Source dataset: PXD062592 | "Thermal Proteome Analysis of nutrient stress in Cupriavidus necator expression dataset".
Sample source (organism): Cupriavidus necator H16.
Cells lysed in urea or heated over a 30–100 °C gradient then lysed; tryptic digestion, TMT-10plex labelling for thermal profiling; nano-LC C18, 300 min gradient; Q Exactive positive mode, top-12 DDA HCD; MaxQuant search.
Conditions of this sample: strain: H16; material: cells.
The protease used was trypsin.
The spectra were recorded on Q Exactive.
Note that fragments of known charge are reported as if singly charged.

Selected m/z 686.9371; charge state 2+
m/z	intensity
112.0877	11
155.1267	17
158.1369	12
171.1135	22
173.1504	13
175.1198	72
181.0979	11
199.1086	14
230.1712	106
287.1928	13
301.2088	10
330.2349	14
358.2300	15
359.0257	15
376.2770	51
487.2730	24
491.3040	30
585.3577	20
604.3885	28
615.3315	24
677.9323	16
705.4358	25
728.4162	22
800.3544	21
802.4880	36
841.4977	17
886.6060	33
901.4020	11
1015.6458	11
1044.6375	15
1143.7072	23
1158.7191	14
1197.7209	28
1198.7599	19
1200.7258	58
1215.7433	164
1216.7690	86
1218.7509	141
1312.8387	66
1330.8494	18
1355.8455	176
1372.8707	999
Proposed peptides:
1) (tmt)-GAEQILK(tmt)R - 0.90
Mods: a TMT 6/10/11-plex tag on the N-terminus and a TMT 6/10/11-plex tag on K7 | Theoretical neutral mass: 1371.8604 Da | Error: -0.5 ppm | Matched intensity: 55% | Protein: ATP synthase subunit b (atpF, Q0K5M3) | Species: Cupriavidus necator | Measured neutral mass: 1371.860 Da | Residues the ladder does not order: none
Matched peaks: p (1372.8707), cleaved tag (230.1712), y1 (175.1198), y5 (886.6060), b3 (487.2730), b4 (615.3315), b5 (728.4162), b7 (1198.7599), b6 (841.4977), p-H2O++ (677.9323), b2 (358.2300), a2 (330.2349), b1 (287.1928), y6 (1015.6458), R-NH3 immonium (112.0877)